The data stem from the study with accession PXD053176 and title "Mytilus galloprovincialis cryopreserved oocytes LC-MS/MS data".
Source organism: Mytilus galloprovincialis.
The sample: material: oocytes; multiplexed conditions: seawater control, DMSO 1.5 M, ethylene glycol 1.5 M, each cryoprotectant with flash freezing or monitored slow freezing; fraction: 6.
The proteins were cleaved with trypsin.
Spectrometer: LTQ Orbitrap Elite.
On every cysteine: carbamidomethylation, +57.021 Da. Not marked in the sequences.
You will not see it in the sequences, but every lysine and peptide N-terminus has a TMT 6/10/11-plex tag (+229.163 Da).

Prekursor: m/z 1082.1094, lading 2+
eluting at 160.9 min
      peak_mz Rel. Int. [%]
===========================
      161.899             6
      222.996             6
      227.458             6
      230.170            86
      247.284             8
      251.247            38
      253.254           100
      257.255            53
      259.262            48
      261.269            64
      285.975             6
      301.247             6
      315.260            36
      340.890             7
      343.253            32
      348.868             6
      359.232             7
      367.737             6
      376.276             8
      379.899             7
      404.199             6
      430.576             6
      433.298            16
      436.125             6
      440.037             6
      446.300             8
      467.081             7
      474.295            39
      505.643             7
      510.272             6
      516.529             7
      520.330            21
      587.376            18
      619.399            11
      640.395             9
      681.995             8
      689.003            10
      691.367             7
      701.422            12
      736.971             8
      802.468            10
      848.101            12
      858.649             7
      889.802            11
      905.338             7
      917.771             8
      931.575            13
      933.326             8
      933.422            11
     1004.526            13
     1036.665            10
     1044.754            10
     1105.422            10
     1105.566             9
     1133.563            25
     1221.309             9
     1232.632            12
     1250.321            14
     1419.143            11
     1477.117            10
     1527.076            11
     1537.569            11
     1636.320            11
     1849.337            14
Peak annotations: 376.28: y1, 433.30: y2, 520.33: y3, 619.40: y4, 931.58: y7, 343.25: b1, 474.30: b2, 587.38: b3, 701.42: b4, 802.47: b5, 1004.53: b7, 1133.56: b8, 1232.63: b9, 315.26: a1, 446.30: a2, 230.17: intact tag
Putative peptide: IMLNTSDEVQAIVSGK
Probability correct: 99%
PTMs: only the fixed ones; Formula: C88[13C]8H165N21[15N]2O30S; Calculated monoisotopic mass: 2162.2023 Da; Precursor error: +0.9 ppm; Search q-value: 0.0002; Species: Mytilus galloprovincialis; Observed mass: 2162.204 Da